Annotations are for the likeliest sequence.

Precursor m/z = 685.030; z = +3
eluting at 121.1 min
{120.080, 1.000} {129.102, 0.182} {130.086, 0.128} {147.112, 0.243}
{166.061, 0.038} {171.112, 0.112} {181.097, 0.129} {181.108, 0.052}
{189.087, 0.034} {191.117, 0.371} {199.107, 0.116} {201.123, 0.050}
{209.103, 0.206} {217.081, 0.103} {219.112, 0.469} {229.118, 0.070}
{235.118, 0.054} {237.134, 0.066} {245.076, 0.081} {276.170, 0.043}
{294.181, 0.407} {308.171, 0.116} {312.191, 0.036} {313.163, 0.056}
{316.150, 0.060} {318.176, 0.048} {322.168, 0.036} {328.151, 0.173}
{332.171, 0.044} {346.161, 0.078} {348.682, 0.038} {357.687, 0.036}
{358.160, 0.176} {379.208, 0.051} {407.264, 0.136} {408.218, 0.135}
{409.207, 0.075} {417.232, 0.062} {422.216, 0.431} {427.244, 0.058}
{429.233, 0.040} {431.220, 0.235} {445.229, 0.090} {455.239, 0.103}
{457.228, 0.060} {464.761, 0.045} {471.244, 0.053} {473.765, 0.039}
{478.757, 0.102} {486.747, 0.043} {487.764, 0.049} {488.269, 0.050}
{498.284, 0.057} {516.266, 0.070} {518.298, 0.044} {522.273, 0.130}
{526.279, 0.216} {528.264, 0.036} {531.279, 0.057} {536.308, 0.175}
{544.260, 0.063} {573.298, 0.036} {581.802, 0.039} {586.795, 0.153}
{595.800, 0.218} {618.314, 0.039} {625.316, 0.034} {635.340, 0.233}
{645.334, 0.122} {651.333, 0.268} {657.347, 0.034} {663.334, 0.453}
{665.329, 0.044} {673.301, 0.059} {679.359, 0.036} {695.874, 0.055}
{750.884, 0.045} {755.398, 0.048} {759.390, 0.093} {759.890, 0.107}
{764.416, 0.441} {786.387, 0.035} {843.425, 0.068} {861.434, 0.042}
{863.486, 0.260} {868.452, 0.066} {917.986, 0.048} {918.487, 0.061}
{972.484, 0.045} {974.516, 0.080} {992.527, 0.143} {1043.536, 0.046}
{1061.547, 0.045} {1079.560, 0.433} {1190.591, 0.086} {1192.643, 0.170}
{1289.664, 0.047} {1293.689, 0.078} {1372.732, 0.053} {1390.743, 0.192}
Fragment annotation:
147.112 y(1) +K
294.181 y(2) +F
407.264 y(3) +L
536.308 y(4) +E
651.333 y(5) +D
764.416 y(6) +L
863.486 y(7) +V
992.527 y(8) +E
1079.560 y(9) +S
1192.643 y(10) +L
1293.689 y(11) +T
1390.743 y(12) +P
695.874 y(12)²⁺
868.452 y(15)²⁺ +HAH
917.986 y(16)²⁺ +V
219.112 b(2) +FA
455.239 b(4) +VH
526.279 b(5) +A
663.334 b(6) +H
332.171 b(6)²⁺
861.434 b(8) +PT
431.220 b(8)²⁺
974.516 b(9) +L
487.764 b(9)²⁺
1061.547 b(10) +S
531.279 b(10)²⁺
1190.591 b(11) +E
595.800 b(11)²⁺
1289.664 b(12) +V
645.334 b(12)²⁺
759.390 b(14)²⁺ +LD
129.102 y(1)-H2O
130.086 y(1)-NH3
276.170 y(2)-H2O
518.298 y(4)-H2O
1372.732 y(12)-H2O
755.398 y(13)-H2O²⁺
843.425 b(8)-H2O
422.216 b(8)-H2O²⁺
478.757 b(9)-H2O²⁺
1043.536 b(10)-H2O
522.273 b(10)-H2O²⁺
586.795 b(11)-H2O²⁺
191.117 a(2)
427.244 a(4)
498.284 a(5)
635.340 a(6)
679.359 precursor-NH3³⁺
171.112 internal AV
181.097 internal PT-H2O
181.108 internal HA-CO
189.087 internal SE-CO
199.107 internal PT
201.123 internal LS
209.103 internal HA
217.081 internal SE
229.118 internal EV
235.118 internal HP
237.134 internal VH
245.076 internal DE
308.171 internal AVH
312.191 internal PTL
316.150 internal SEV
346.161 internal HAH
358.160 internal LDE
379.208 internal AVHA
429.233 internal LSEV
445.229 internal VHAH
457.228 internal EVLD
471.244 internal LDEL
528.264 internal PTLSE
120.080 imm F
488.269 b(9)²⁺ M+1
759.890 b(14)²⁺ M+1
918.487 y(16)²⁺ M+1
Putative peptide: FAVHAHPTLSEVLDELFK
Reliability: 0.99
Calculated monoisotopic mass: 2052.0680 Da | Bond coverage: 16 of 17 | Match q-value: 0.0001 | Protein: Dihydrolipoyl dehydrogenase (AXG93_369s1030, A0A176VSI1) | Protein's organism: Marchantia polymorpha

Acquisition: The specimen is from Marchantia polymorpha. Digestion protease: trypsin. The instrument was Orbitrap Exploris 480, and the fragmentation method was HCD.